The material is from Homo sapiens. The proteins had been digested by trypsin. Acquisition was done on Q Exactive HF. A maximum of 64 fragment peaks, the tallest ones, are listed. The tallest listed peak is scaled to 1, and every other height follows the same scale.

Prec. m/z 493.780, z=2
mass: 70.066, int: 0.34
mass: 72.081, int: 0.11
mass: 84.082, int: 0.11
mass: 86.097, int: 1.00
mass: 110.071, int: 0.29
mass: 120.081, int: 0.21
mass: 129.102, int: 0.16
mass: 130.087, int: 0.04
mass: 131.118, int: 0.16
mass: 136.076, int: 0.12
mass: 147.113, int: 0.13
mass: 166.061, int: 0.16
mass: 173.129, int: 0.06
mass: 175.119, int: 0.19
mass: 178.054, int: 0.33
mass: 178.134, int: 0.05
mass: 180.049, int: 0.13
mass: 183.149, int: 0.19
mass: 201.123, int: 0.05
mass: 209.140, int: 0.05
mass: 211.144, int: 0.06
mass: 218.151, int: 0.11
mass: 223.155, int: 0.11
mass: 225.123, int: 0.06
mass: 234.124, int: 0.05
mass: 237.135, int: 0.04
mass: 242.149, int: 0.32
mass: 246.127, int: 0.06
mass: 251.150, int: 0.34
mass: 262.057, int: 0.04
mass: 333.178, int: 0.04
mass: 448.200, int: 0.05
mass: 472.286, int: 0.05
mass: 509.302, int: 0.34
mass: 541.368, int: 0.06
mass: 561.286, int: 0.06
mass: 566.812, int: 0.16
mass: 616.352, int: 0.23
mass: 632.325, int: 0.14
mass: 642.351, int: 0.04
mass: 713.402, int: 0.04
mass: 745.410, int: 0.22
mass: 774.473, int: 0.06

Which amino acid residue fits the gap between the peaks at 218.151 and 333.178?
Between the peaks lies a gap of 115.027, matching aspartate (D), for which the residue mass is 115.027.

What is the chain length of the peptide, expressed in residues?
9 amino acid residues.

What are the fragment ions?
L/I immonium 86.10 | b2 242.15 | y7 745.41 | y1-H2O 129.10 | y6 632.33 | y1 147.11 | y2 218.15 | K-NH3 immonium 84.08 | y5 561.29 | b2-NH3 225.12 | y4 448.20 | y2-NH3 201.12 | y3 333.18 | y1-NH3 130.09

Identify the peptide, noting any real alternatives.
* IQIALDDAK | firm, 99%

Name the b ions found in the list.
b2.

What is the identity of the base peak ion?
m/z 86.097 corresponds to L/I immonium, i.e. the immonium ion of leucine or isoleucine.

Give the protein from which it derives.
Apolipoprotein B-100 (APOB, P04114), residues 2156 to 2164.